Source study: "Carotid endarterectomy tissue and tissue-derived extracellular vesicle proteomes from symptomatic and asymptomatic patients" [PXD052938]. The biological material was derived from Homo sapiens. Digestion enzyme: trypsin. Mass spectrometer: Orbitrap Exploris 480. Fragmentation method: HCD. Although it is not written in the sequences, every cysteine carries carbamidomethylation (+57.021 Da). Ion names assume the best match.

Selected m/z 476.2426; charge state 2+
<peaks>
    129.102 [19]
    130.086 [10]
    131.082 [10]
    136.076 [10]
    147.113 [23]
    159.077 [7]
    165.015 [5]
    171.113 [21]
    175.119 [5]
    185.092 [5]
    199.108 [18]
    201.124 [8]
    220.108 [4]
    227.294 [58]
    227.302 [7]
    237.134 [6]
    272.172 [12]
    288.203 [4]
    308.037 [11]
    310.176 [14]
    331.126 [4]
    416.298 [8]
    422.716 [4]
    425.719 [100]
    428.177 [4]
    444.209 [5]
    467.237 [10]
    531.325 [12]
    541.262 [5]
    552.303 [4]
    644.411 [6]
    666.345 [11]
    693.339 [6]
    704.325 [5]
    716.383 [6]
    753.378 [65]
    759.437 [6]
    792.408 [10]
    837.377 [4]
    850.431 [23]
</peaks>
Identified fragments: 147.113 y1+, 310.176 y2+, 552.303 y4+, 666.345 y5+, 753.378 y6+, 850.431 y7+, 425.719 y7++, 199.108 b2+, 129.102 y1-H2O+, 130.086 y1-NH3+, 171.113 a2+, 467.237 precursor-H2O++, 185.092 internal-PS, 331.126 internal-SNE, 428.177 internal-PSNE, 444.209 internal-SNEL, 541.262 internal-PSNEL, 704.325 internal-PSNELY, 136.076 immonium Y
Shortlist: {"TPSNELYK": "99%"}
Molecular formula: C42H66N10O15
Calculated monoisotopic mass: 950.4709 Da
Backbone bonds with an ion: 6 of 7
Protein: Programmed cell death 6-interacting protein (PDCD6IP, Q8WUM4)
Location: 479-486
Observed mass: 950.471 Da
Stretches of unproven order: E5-L6